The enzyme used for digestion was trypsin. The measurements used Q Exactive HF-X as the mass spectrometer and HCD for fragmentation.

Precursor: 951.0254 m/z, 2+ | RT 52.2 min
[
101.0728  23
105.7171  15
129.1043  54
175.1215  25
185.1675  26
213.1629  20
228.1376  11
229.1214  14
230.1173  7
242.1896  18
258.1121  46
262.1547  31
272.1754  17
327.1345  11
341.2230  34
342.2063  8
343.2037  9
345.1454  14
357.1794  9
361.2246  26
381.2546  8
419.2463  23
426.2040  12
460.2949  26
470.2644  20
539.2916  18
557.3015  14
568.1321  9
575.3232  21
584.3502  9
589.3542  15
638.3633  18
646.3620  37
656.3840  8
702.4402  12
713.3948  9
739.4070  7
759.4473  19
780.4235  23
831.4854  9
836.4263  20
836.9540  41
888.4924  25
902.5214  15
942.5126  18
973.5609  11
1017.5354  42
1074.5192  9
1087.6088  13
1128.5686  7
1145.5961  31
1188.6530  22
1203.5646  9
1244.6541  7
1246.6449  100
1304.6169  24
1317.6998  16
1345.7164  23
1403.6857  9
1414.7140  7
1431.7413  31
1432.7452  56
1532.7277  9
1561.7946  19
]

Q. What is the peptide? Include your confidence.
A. IDIKNETNAAELGIFPR 99%

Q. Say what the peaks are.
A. 175.1215 is y1; 272.1754 is y2; 419.2463 is y3; 589.3542 is y5; 702.4402 is y6; 831.4854 is y7; 902.5214 is y8; 973.5609 is y9; 1087.6088 is y10; 1188.6530 is y11; 1317.6998 is y12; 1431.7413 is y13; 780.4235 is y14 2+; 229.1214 is b2; 342.2063 is b3; 584.3502 is b5; 713.3948 is b6; 1414.7140 is y13-NH3; 942.5126 is precursor-NH3 2+; 327.1345 is internal-NET-H2O; 345.1454 is internal-NET
Looks chimeric with: LVQESVTQEEIADVVSR [z=2] - 213.1629 is b2; 262.1547 is y2; 341.2230 is b3; 361.2246 is y3; 460.2949 is y4; 470.2644 is b4; 557.3015 is b5; 575.3232 is y5; 646.3620 is y6; 759.4473 is y7; 888.4924 is y8; 1017.5354 is y9; 1145.5961 is y10; 1246.6449 is y11; 1345.7164 is y12; 1432.7452 is y13; 1561.7946 is y14